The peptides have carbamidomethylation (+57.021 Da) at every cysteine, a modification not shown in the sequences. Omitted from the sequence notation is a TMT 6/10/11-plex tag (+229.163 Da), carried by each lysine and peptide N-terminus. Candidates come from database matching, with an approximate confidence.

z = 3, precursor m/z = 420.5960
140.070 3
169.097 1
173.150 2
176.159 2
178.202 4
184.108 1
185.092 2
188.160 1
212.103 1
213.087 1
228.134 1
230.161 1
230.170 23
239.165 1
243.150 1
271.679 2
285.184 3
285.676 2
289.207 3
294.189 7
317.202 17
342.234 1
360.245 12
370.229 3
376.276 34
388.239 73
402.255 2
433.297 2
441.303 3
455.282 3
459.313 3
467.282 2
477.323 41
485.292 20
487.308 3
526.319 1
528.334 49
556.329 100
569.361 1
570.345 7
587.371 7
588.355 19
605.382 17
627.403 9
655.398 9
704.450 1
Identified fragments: {"int(PA)": 169.097, "y2-H2O^2": 230.161, "whole tag": 230.170, "y2^2": 239.165, "y4-H2O^2": 294.189, "a2": 360.245, "b2-H2O": 370.229, "y1": 376.276, "b2": 388.239, "y2-H2O": 459.313, "y2": 477.323, "y4-H2O": 587.371, "y4-NH3": 588.355, "y4": 605.382, "a5": 627.403, "b5": 655.398}
Suggested sequence: GTIGPAGTK [90%]
Modifications: only the fixed ones | Molecular formula: C50[13C]8H100N12[15N]2O16 | Precursor error: +0.9 ppm | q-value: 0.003 | Measured neutral mass: 1258.766 Da | Order not shown by the fragments: G1-T2, I3-P5, A6-G7

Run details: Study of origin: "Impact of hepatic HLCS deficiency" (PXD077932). This one is from Mus musculus. Sample conditions: run type: fraction series; material: liver; genotype: Hlcs floxed; time: 24 h fasted; tmt mix: eGFP-injected control and iCre-injected Hlcs liver knockout; fraction: 2. The proteins were cleaved with trypsin. Instrument = Orbitrap Fusion Lumos; fragmentation = HCD.